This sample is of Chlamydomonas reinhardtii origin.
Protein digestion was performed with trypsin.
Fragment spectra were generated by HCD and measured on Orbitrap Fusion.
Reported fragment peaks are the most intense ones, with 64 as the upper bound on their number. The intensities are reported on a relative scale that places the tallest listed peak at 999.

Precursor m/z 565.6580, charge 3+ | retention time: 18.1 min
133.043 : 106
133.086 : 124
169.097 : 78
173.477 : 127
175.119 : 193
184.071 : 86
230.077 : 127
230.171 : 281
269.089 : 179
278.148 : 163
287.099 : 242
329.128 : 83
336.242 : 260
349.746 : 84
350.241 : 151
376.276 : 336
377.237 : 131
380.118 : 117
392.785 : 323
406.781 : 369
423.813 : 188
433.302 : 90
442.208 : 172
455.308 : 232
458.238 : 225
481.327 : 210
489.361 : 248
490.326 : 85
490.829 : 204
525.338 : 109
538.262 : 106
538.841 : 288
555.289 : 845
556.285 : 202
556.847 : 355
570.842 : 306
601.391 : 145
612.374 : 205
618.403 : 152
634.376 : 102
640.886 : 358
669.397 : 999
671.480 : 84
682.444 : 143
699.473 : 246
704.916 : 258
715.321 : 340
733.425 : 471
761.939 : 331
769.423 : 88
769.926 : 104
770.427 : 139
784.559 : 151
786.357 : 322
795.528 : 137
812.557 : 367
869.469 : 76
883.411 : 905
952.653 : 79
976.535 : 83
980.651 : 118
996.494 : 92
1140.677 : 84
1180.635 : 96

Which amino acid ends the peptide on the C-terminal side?
The residue is arginine (R).

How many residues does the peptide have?
13 amino acid residues.

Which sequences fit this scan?
1. [TMT6plex]-RLTVLPAC[Carbamidomethyl]PPGER, 99%

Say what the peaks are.
- imm C(cam), 133.043
- PA internal, 169.097
- y1, 175.119
- cleaved tag, 230.171
- y5(2+), 278.148
- PAC[Carbamidomethyl] internal, 329.128
- b4(2+), 350.241
- b5(2+), 406.781
- y8(2+), 442.208
- b6(2+), 455.308
- y4, 458.238
- b7(2+), 490.829
- y5-NH3, 538.262
- y5, 555.289
- b8(2+), 570.842
- a4, 671.480
- b4-NH3, 682.444
- b4, 699.473
- y6, 715.321
- a5, 784.559
- y7, 786.357
- b5-NH3, 795.528
- b5, 812.557
- y8, 883.411
- a7, 952.653
- b7, 980.651
- y9, 996.494
- b8, 1140.677

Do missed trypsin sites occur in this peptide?
It contains 1, located after R1.

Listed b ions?
b4, b5, b6, b7 and b8.

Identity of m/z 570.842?
The peak at m/z 570.842 is the ion b8(2+), which here means the first 8 residues (RLTVLPAC), charge 2+.

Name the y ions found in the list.
y1, y4, y5, y6, y7, y8 and y9.